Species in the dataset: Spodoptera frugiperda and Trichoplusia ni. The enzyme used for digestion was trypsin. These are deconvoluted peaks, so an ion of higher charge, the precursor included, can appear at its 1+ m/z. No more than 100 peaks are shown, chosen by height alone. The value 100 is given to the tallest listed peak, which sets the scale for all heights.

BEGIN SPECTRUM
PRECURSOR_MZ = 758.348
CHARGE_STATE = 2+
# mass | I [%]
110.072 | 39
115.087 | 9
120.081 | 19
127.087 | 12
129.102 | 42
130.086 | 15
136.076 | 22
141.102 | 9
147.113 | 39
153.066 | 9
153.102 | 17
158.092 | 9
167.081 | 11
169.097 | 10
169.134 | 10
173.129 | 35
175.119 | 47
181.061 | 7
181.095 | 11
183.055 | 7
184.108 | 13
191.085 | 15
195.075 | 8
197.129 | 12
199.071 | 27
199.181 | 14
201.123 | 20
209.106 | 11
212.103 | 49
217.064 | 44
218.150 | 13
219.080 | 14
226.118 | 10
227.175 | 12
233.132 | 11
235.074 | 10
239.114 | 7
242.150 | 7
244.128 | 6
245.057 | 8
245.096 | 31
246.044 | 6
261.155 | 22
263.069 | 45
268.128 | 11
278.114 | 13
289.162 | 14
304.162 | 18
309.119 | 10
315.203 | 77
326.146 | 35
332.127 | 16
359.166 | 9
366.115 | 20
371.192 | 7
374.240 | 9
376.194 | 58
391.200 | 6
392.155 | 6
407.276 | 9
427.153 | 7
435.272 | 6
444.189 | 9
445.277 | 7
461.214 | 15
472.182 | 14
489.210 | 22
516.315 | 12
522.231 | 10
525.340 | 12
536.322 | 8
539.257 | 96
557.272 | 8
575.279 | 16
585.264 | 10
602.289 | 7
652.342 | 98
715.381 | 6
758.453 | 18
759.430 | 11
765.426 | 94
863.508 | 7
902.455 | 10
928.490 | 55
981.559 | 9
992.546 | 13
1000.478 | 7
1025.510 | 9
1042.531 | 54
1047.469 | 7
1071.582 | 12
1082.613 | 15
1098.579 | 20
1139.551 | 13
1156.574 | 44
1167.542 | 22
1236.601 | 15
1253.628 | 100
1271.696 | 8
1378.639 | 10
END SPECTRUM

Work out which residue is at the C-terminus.
Arginine, symbol R.

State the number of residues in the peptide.
It contains 12 residues.

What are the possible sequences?
- M(+15.99)DPNNYLLYSNR, 99%

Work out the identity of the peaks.
136.08 -> imm(Y) | 158.09 -> y1-17 | 175.12 -> y1 | 184.11 -> internal PN-28 | 199.07 -> b2-64 | 199.18 -> internal LL-28 | 212.10 -> internal PN | 227.18 -> internal LL | 235.07 -> a2 | 245.06 -> b2-18 | 263.07 -> b2 | 278.11 -> internal NY | 289.16 -> y2 | 326.15 -> internal PNN | 332.13 -> a3 | 359.17 -> y3-17 | 376.19 -> y3 | 391.20 -> internal NYL | 392.16 -> internal NNY | 489.21 -> internal PNNY | 522.23 -> y4-17 | 539.26 -> y4 | 652.34 -> y5 | 715.38 -> internal PNNYLL | 765.43 -> y6 | 928.49 -> y7 | 1025.51 -> y8-17 | 1042.53 -> y8 | 1139.55 -> y9-17 | 1156.57 -> y9 | 1236.60 -> y10-17 | 1253.63 -> y10

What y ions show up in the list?
y1, y2, y3, y4, y5, y6, y7, y8, y9 and y10.

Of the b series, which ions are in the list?
b2.

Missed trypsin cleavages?
Count: 0.